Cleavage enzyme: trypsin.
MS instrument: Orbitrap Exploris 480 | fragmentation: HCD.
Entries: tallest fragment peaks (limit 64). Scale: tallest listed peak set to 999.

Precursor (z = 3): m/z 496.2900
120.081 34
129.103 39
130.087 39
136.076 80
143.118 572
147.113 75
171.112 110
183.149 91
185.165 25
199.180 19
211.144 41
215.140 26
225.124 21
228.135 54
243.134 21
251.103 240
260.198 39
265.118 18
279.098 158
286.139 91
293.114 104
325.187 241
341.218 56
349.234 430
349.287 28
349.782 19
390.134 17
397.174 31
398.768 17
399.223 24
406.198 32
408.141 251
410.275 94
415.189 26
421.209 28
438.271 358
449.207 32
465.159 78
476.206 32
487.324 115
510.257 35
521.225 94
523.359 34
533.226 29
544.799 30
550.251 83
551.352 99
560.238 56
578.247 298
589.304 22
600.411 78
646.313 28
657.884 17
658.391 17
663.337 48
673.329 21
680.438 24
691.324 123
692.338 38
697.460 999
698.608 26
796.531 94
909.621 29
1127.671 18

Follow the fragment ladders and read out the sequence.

Precursor m/z 496.2900 at 3+ works out to 1485.848 Da neutral mass.

y ladder, read from the C-terminal end, beginning with water plus a proton (19.018):
y1 147.113: +128.095 = K
y2 260.198: +113.085 = L/I
y4 487.324: +227.126 = a gap, perhaps A + R, or L/I + N, or Q + V
y5 600.411: +113.087 = L/I
y6 697.460: +97.049 = P
y7 796.531: +99.071 = V
y8 909.621: +113.090 = L/I
Gap between the last y ion and the whole peptide (MH+): 577.23 = residues left unassigned

b-ion series, N-terminus onward, starting at 1.007 (a proton):
b2 171.112: +170.105 = a gap, perhaps A + V, or G + L/I
b3 286.139: +115.027 = D
b4 449.207: +163.068 = Y
b5 578.247: +129.040 = E
b6 691.324: +113.077 = L/I

So far the sequence reads <170.105>DYELVPL<227.126>LK, with masses in place of the unread parts. L is written for L/I.

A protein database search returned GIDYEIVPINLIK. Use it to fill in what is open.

Gap 170.105 -> GI (170.106)
Gap 227.126 -> NL (227.127)
Peptide mass: 1485.844 Da (calculated).

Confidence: 0.99
Annotated peaks:
ion	m/z
y1	147.11
y2	260.20
y4	487.32
y5	600.41
y6	697.46
y6++	349.23
y7	796.53
y7++	398.77
y8	909.62
b2	171.11
b3	286.14
b4	449.21
b5	578.25
b6	691.32
y1-H2O	129.10
y1-NH3	130.09
y6-NH3	680.44
b5-H2O	560.24
b6-H2O	673.33
a2	143.12
a4	421.21
a5	550.25
a6	663.34
PI-CO internal	183.15
PI internal	211.14
EI-CO internal	215.14
EI-H2O internal	225.12
IN internal	228.14
EI internal	243.13
DY-CO internal	251.10
YE-CO internal	265.12
DY internal	279.10
YE internal	293.11
PIN internal	325.19
INL internal	341.22
YEI internal	406.20
DYE internal	408.14
PINL internal	438.27
IDYE internal	521.23
PINLI internal	551.35
immonium Y	136.08